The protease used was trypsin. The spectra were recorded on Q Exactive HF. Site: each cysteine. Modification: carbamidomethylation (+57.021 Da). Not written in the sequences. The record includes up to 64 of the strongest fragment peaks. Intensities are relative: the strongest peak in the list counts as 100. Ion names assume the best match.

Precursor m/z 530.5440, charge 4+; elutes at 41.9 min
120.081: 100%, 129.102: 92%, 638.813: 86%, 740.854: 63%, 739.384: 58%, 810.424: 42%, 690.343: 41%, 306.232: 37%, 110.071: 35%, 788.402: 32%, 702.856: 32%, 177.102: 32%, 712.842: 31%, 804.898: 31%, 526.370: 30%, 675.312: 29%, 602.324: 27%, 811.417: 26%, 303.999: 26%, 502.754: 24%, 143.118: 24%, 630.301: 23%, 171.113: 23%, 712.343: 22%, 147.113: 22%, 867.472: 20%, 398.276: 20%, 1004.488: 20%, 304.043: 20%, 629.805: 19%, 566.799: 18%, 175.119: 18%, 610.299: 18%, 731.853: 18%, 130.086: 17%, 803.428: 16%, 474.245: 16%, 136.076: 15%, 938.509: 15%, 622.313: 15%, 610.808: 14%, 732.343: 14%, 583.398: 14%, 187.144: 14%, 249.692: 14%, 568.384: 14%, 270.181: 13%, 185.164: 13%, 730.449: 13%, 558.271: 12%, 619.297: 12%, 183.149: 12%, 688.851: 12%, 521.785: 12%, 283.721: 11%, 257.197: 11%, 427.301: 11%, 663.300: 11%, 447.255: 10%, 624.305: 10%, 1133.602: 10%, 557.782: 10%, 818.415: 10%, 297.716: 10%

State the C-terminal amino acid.
Arginine, symbol R.

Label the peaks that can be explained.
y1+ +R 175.119
y5+ 602.324
y6+ +H 739.384
y7+ +A 810.424
y8++ +H 474.245
y9+ +G 1004.488
y9++ 502.754
y11++ +SQ 610.299
y12++ +G 638.813
y13++ +F 712.343
y14++ +G 740.854
b2+ +KK 257.197
b2++ 129.102
b4+ +VA 427.301
b5+ +V 526.370
y10-H2O++ 557.782
y10-NH3++ 558.271
y12-H2O++ 629.805
y12-NH3++ 630.301
y14-H2O++ 731.853
y14-NH3++ 732.343
y15-H2O++ 788.402
VA-CO internal 143.118
VA internal 171.113
VAV internal 270.181
KVAV internal 398.276
H immonium 110.071
F immonium 120.081
y13++ M+1 712.842

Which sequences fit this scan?
1. KKVAVIGFGSQGHAHAENLR 0.99